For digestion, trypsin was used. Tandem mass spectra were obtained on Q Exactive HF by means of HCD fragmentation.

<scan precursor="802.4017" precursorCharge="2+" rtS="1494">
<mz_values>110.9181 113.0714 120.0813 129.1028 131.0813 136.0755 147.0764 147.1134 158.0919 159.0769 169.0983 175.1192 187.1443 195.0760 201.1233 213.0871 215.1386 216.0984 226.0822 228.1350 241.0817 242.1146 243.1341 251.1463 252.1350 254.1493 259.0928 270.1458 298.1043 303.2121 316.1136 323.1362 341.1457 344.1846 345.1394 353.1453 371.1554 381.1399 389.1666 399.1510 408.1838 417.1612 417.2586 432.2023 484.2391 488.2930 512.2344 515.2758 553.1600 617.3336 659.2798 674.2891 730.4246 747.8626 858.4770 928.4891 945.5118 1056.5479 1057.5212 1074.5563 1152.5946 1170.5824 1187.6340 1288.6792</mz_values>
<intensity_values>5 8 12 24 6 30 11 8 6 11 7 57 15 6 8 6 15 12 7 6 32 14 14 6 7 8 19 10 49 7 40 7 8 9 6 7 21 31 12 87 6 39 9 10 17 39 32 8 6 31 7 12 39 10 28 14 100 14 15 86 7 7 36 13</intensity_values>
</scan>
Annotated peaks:
* 175.12 = y1+
* 303.21 = y2+
* 417.26 = y3+
* 488.29 = y4+
* 617.33 = y5+
* 730.42 = y6+
* 858.48 = y7+
* 945.51 = y8+
* 1074.56 = y9+
* 1187.63 = y10+
* 1288.68 = y11+
* 259.09 = b2+
* 316.11 = b3+
* 417.16 = b4+
* 659.28 = b6+
* 158.09 = y1-NH3+
* 928.49 = y8-NH3+
* 1056.55 = y9-H2O+
* 1057.52 = y9-NH3+
* 241.08 = b2-H2O+
* 298.10 = b3-H2O+
* 399.15 = b4-H2O+
* 512.23 = b5-H2O+
* 389.17 = a4+
* 131.08 = internal TG-CO
* 159.08 = internal TG
* 187.14 = internal TL-CO
* 215.14 = internal TL
* 216.10 = internal SQ
* 243.13 = internal LE
* 345.14 = internal ESQ
Matches:
1) (+27.99)-ETGTLESQLEANKR (0.85)
2) another sequence or form (0.15)
Modified residues: formylation on the N-terminus; Formula: C65H110N20O27; Precursor error: +2.4 ppm; Cleavages seen: 12 of 13